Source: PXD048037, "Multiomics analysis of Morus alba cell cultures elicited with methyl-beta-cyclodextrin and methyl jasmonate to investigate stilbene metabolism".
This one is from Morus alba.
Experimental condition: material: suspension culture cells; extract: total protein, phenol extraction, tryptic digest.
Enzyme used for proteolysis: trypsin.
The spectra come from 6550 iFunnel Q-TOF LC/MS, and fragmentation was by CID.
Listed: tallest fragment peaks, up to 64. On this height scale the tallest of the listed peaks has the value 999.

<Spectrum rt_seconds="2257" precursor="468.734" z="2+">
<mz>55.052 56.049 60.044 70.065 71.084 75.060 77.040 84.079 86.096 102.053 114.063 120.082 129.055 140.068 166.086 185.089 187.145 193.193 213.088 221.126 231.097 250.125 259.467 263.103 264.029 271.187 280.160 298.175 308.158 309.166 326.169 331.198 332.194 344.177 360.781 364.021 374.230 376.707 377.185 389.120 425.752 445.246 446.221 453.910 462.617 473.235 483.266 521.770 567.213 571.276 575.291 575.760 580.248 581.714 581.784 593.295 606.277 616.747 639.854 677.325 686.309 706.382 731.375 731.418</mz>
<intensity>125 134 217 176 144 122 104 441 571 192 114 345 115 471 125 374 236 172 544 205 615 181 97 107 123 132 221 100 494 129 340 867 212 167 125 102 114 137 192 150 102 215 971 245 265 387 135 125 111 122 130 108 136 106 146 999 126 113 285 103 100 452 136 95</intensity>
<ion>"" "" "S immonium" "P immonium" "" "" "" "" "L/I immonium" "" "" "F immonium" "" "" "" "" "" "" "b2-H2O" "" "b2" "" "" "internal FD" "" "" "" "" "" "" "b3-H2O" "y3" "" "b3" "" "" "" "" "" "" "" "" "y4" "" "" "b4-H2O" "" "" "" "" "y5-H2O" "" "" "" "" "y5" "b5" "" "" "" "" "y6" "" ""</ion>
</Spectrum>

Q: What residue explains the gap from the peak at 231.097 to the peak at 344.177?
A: The two peaks differ by 113.080; this matches leucine or isoleucine (L/I), residue mass 113.084.

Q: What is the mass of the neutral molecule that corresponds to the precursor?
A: 935.453 Da, calculated as (m/z − 1.00728) × 2.

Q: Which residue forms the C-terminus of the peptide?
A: Lysine, written K.

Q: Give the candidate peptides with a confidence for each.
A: ETIFDPSK (confidence 85%)

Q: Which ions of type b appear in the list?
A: b2, b3 and b5.

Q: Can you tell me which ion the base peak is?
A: What appears at m/z 593.295 is y5, namely the last 5 residues (FDPSK), charge 1+.